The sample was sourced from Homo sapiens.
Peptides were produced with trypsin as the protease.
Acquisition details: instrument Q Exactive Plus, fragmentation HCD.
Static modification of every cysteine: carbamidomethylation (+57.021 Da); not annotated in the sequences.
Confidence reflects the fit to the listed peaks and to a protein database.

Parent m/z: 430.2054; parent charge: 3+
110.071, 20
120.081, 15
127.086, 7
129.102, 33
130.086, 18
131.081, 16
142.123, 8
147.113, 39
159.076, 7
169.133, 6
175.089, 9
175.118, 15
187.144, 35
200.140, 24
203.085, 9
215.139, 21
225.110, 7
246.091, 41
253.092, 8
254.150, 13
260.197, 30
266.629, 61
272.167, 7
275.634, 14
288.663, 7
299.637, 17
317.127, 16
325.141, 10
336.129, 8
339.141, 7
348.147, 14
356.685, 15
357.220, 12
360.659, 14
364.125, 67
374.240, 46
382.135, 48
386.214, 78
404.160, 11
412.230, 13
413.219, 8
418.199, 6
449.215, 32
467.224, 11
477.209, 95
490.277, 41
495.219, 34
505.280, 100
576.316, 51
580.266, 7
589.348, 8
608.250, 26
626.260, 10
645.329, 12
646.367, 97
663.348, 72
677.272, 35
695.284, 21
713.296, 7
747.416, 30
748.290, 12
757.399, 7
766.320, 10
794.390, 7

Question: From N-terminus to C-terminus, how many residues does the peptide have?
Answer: Number of residues: 11.

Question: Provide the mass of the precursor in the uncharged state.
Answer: 1287.594 Da, calculated as (m/z − 1.00728) × 3.

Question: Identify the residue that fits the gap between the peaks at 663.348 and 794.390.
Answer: Observed 131.042, residue mass 131.040, matched to methionine (M).

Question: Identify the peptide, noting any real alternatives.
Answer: EDHLMSAMNIK
Estimated probability: 99%

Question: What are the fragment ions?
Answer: 110.07 [H immonium] | 129.10 [y1-18] | 130.09 [y1-17] | 131.08 [internal SA-28] | 147.11 [y1] | 159.08 [internal SA] | 175.09 [internal AM-28] | 203.09 [internal AM] | 246.09 [internal MN] | 253.09 [internal DH] | 260.20 [y2] | 288.66 [y5(2+)] | 317.13 [internal AMN] | 348.15 [b6-18(2+)] | 364.13 [b3-18] | 374.24 [y3] | 382.14 [b3] | 404.16 [internal SAMN] | 467.22 [a4] | 477.21 [b4-18] | 495.22 [b4] | 505.28 [y4] | 576.32 [y5] | 608.25 [b5-18] | 626.26 [b5] | 663.35 [y6] | 695.28 [b6-18] | 713.30 [b6] | 766.32 [b7-18] | 794.39 [y7]

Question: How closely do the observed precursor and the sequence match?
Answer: The mass error is -0.6 ppm, as the calculated m/z is 430.2057.

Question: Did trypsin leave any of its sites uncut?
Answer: No.

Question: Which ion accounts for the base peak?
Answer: The peak at m/z 505.280 is the ion y4, which here means the last 4 residues (MNIK), charge 1+.

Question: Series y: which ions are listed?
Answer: y1, y2, y3, y4, y5, y6 and y7.